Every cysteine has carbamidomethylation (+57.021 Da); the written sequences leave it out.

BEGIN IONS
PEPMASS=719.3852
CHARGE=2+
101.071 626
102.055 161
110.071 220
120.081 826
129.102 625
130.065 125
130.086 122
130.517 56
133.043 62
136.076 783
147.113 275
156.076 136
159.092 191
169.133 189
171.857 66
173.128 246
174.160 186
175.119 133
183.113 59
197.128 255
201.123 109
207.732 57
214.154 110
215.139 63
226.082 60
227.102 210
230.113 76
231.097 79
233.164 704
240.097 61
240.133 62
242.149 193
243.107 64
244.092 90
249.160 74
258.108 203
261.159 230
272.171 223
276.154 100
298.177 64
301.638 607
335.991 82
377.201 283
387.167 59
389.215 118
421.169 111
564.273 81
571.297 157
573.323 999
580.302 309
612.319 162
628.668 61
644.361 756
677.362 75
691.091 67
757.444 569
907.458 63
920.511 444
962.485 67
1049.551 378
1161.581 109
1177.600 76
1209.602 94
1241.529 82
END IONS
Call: FLQEYIAPVTEK
Certainty: 99%
Modifications: none | Intensity explained: 73% | Neutral mass: 1436.756 Da | Order not shown by the fragments: F1-L2
Ions assigned: 573.323 y5 | 120.081 imm. F | 136.076 imm. Y | 644.361 y6 | 233.164 a2 | 101.071 imm. Q | 129.102 y1-18 | 757.444 y7 | 920.511 y8 | 1049.551 y9 | 580.302 y10-18^2 | 377.201 y3 | 147.113 y1 | 197.128 int. PV | 173.128 int. VT-28 | 261.159 b2 | 258.108 int. QE | 242.149 int. LQ | 169.133 int. PV-28 | 102.055 imm. E | 130.086 y1-17 | 389.215 b3 | 421.169 int. QEY | 214.154 int. LQ-28 | 201.123 int. VT | 276.154 y2 | 231.097 int. TE | 1177.600 y10 | 230.113 int. QE-28 | 962.485 b8 | 298.177 int. PVT | 240.097 int. QE-18 | 183.113 int. VT-18

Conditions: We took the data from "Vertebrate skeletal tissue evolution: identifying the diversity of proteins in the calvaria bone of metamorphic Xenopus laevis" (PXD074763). Source organism: Xenopus laevis. Recorded for this sample: material: calvaria bone (frontoparietal); time: stage NF60 (metamorphic tadpole). Proteins were proteolysed with trypsin. Acquisition instrument: Q Exactive HF-X. Fragments with a clear isotope pattern were recalculated as singly charged ions.